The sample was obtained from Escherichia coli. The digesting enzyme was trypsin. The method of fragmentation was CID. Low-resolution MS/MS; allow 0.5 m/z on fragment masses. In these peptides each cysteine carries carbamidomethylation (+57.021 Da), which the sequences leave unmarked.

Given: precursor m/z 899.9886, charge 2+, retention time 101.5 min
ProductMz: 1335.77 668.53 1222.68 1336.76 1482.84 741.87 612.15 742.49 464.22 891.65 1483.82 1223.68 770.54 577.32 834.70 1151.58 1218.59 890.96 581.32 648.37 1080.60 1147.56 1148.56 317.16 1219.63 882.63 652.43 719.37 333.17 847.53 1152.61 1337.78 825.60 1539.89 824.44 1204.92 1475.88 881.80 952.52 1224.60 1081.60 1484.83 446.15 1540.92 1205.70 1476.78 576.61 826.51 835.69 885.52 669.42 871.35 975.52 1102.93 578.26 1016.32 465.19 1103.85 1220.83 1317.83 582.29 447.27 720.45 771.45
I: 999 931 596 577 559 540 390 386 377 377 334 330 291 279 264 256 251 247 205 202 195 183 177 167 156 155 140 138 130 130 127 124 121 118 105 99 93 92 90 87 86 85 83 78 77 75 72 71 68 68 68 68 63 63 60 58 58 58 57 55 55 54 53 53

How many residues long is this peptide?
Number of residues: 18.

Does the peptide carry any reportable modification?
No, nothing to report.

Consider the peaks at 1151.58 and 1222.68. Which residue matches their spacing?
The step is 71.10; alanine (A) has residue mass 71.04 and matches it.

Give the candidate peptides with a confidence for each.
IPISGIAGDQQAALFGQL [high]

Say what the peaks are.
{"y(3)": 317.16, "y(4)-H2O": 446.15, "y(4)": 464.22, "y(4) M+1": 465.19, "y(5)": 577.32, "y(5) M+1": 578.26, "b(6)": 581.32, "b(6) M+1": 582.29, "y(6)": 648.37, "b(7)": 652.43, "y(7)": 719.37, "y(7) M+1": 720.45, "b(9)": 824.44, "y(8)": 847.53, "prec-H2O²⁺": 890.96, "b(10)": 952.52, "y(9)": 975.52, "b(11)": 1080.60, "b(11) M+1": 1081.60, "y(11)": 1147.56, "b(12)": 1151.58, "b(12) M+1": 1152.61, "y(12)": 1218.59, "y(12) M+1": 1219.63, "b(13)": 1222.68, "b(13) M+1": 1223.68, "b(14)-H2O": 1317.83, "b(14)": 1335.77, "b(14) M+1": 1336.76, "y(15)": 1475.88, "y(15) M+1": 1476.78, "b(15)": 1482.84, "b(15) M+1": 1483.82, "b(16)": 1539.89, "b(16) M+1": 1540.92}

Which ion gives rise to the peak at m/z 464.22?
m/z: 464.22 | Ion: y(4) | Description: the last 4 residues (FGQL), charge 1+

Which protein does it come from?
Glycerol kinase (glpK, P0A6F4), residues 238 to 255.